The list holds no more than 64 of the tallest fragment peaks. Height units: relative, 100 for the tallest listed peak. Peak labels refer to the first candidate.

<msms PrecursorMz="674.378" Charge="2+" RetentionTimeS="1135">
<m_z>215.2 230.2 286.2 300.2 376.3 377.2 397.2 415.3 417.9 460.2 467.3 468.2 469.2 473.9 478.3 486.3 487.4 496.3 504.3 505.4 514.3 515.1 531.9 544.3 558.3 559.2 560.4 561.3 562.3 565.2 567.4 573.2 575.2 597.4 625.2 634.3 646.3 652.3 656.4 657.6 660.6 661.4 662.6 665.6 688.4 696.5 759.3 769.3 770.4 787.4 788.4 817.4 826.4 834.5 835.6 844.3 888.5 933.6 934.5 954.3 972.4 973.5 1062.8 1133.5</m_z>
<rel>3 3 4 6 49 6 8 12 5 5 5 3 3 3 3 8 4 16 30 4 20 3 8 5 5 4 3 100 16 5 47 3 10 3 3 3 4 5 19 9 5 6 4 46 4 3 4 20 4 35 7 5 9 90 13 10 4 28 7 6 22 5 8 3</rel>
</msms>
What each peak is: 561.3 (y3); 834.5 (y5); 376.3 (y1); 567.4 (y8^2+); 665.6 (precursor-H2O^2+); 787.4 (b7); 504.3 (y2); 933.6 (y6); 972.4 (b9); 514.3 (b5); 769.3 (b7-H2O); 656.4 (y4-H2O); 562.3 (y3 isotope); 496.3 (b5-H2O); 835.6 (y5 isotope); 415.3 (b4); 844.3 (b8); 826.4 (b8-H2O); 657.6 (y4-H2O isotope); 531.9 (y7^2+); 486.3 (a5 or y2-H2O); 397.2 (b4-H2O); 934.5 (y6 isotope); 788.4 (b7 isotope); 377.2 (y1 isotope); 973.5 (b9 isotope); 544.3 (y3-NH3); 417.9 (y5^2+); 467.3 (y6^2+); 817.4 (y5-NH3); 770.4 (b7-H2O isotope); 286.2 (b3); 505.4 (y2 isotope); 646.3 (a6); 1133.5 (y8); 215.2 (b2); 515.1 (b5 isotope)
Putative peptide: TLAEVC(cam)LGQK(tmt)
How sure: almost certain
Mods: carbamidomethylation on C6 and a TMT 6/10/11-plex tag on K10
Theoretical neutral mass: 1346.7431 Da
Share of listed intensity explained: 85%
Bonds covered: 7 of 9
Source protein: Desmoglein-2 (DSG2, Q14126)
Residues: 835-844
Taxon: Homo sapiens
Residues whose order the peaks leave open: T1-L2, C6-L7

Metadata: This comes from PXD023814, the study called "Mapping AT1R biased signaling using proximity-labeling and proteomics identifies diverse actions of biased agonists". Sample from Homo sapiens. Doxycycline-induced AT1R-APEX cells, biotin-phenol/H2O2 labeling, TCA precipitation, streptavidin enrichment, LysC/trypsin on-bead digestion, SL-TMT labeling and pooling, Sep-Pak C18; Orbitrap Fusion / Fusion Lumos LC-MS/MS. Recorded for this sample: material: cells (streptavidin-enriched proximity-labeled proteins); genotype: doxycycline-inducible AT1R-APEX overexpression; extract: biotin-streptavidin enrichment; method: TMT multiplexed labeling, Orbitrap. Peptides were generated by digestion with trypsin. Tandem mass spectra were obtained by CID. Fragment masses are of low resolution, good to about 0.5 m/z.